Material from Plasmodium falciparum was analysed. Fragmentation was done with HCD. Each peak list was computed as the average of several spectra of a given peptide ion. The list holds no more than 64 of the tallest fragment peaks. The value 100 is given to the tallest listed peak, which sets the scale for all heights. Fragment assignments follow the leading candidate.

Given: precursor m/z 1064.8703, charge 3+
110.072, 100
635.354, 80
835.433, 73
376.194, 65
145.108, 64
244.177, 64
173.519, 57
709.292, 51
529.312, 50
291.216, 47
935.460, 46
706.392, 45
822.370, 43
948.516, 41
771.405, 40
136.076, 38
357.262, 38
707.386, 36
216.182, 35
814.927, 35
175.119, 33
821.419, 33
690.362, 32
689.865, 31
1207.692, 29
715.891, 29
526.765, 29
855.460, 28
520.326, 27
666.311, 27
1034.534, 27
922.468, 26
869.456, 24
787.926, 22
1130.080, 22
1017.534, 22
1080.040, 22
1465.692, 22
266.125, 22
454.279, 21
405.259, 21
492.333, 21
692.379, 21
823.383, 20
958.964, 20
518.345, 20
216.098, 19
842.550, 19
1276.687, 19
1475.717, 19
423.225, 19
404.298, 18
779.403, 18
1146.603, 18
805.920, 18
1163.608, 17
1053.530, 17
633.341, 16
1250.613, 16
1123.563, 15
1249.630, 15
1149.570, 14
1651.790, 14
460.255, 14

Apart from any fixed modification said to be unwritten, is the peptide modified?
Yes, the peptide is modified: an iTRAQ 4-plex tag on the N-terminus.

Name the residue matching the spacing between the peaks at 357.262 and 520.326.
Observed difference: 163.064. Matching residue: tyrosine (Y). Residue mass: 163.063.

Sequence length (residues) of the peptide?
Residues: 27.

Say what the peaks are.
110.072 -> Imm-H, 136.076 -> Imm-Y, 145.108 -> cleaved tag, 175.119 -> y1, 216.098 -> internal-SQ, 216.182 -> a1, 244.177 -> b1, 266.125 -> internal-HQ, 357.262 -> b2, 376.194 -> y3, 492.333 -> a3, 520.326 -> b3, 635.354 -> b4, 706.392 -> b5, 707.386 -> b11++, 709.292 -> y6, 771.405 -> b12++, 805.920 -> b13-H2O++, 814.927 -> b13++, 822.370 -> y7, 823.383 -> y7 isotope, 835.433 -> b6, 855.460 -> b14-H2O++, 935.460 -> y8, 948.516 -> b7, 958.964 -> y17++, 1017.534 -> b8-H2O, 1034.534 -> y9, 1080.040 -> b18++, 1163.608 -> b9, 1249.630 -> y11, 1250.613 -> y11 isotope, 1276.687 -> b10, 1465.692 -> y13, 1651.790 -> y15

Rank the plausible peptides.
  [iTRAQ4plex]-VLYDAEISQIHQSVTDTNVILSMDNSR (firm)

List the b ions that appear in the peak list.
b1, b2, b3, b4, b5, b6, b7, b9, b10, b11, b12, b13 and b18.